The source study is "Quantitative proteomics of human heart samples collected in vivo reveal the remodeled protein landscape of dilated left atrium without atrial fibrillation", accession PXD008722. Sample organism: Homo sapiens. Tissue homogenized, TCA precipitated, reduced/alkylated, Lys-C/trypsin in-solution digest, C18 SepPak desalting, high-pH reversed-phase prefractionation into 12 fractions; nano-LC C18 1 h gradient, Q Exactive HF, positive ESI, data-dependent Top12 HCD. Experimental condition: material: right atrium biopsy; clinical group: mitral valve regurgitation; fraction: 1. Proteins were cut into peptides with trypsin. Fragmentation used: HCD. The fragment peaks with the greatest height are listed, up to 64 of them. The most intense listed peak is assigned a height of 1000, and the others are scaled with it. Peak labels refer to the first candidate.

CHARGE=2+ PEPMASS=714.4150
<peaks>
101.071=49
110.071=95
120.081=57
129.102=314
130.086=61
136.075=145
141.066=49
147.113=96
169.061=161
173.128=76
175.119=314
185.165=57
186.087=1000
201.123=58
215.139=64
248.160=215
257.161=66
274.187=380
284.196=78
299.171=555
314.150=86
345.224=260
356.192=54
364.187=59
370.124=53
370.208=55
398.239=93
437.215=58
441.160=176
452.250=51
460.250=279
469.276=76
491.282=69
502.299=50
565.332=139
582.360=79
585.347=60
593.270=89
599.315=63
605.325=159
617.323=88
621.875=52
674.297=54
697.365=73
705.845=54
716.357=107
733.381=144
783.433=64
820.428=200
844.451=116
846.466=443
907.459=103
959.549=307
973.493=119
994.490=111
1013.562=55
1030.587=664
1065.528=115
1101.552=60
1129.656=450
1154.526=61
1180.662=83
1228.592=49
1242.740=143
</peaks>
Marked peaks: 147.113 (y(1) +K), 248.160 (y(2) +T), 491.282 (y(4) +KD), 605.325 (y(5) +N), 733.381 (y(6) +Q), 846.466 (y(7) +L), 959.549 (y(8) +I), 1030.587 (y(9) +A), 1129.656 (y(10) +V), 565.332 (y(10)^2+), 1242.740 (y(11) +I), 621.875 (y(11)^2+), 186.087 (b(2) +GQ), 299.171 (b(3) +I), 398.239 (b(4) +V), 469.276 (b(5) +A), 582.360 (b(6) +I), 1180.662 (b(11)), 129.102 (y(1)-18), 130.086 (y(1)-17), 716.357 (y(6)-17), 1013.562 (y(9)-17), 169.061 (b(2)-17), 452.250 (b(5)-17), 284.196 (internal-IVA), 356.192 (internal-LQN), 101.071 (Imm-Q)
Interpretation: GQIVAILQNKDTK
Confidence: 0.99
Chemical formula: C62H110N18O20; Theoretical neutral mass: 1426.8144 Da; Precursor error: +0.7 ppm; Bond coverage: 10 of 12; Source protein: Rho guanine nucleotide exchange factor 37 (ARHGEF37, A1IGU5); Residues: 530-542; Species: Homo sapiens; Neutral mass: 1426.815 Da; Residues the ladder does not order: G1-Q2, K10-D11